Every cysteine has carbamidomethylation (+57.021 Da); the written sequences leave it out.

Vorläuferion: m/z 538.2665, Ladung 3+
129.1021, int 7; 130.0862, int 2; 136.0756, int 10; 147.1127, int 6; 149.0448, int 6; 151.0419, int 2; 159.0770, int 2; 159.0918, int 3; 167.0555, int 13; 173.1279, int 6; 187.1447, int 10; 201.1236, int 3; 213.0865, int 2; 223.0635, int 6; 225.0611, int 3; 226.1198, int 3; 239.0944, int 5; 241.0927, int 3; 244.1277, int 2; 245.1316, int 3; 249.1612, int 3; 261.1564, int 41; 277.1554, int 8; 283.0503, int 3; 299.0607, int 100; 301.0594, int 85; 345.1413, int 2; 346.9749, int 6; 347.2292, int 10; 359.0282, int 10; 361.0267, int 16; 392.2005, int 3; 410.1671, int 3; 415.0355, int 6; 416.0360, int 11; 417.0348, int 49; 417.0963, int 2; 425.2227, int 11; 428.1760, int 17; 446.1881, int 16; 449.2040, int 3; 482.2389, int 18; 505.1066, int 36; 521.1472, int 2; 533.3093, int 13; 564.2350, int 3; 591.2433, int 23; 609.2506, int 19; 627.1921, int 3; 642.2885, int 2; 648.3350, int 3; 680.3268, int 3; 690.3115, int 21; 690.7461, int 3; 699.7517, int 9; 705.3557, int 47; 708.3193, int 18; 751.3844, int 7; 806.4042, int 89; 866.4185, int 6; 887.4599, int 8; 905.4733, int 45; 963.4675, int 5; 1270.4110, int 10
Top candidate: TGTADYVVTGDWSLK (prob. 99%)
Error: -0.2 ppm
Cleavages seen: 10 of 14
Protein match: Phosphoserine aminotransferase (LOC113500574, A0A7E5W997)
Location: 91-105
Taxon: Trichoplusia ni
Measured neutral mass: 1611.778 Da
Fragment matches:
y1-H2O	129.1021
y1-NH3	130.0862
immonium Y	136.0756
y1	147.1127
b2	159.0770
immonium W	159.0918
int GTAD	345.1413
y3	347.2292
b5-H2O	428.1760
b5	446.1881
int ADYV	449.2040
y4	533.3093
b6-H2O	591.2433
b6	609.2506
y5	648.3350
a7	680.3268
b7-H2O	690.3115
y6	705.3557
b7	708.3193
y7	806.4042
y8-H2O	887.4599
y8	905.4733

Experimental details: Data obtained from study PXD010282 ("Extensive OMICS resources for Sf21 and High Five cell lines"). Species listed for the study: Spodoptera frugiperda and Trichoplusia ni. Experimental condition: strain: High Five; material: cells; extract: tryptic peptides, high pH reversed-phase prefractionated; method: MaxQuant Andromeda peak list, HCD FTMS. The proteins had been digested by trypsin. Note that fragments of known charge are reported as if singly charged.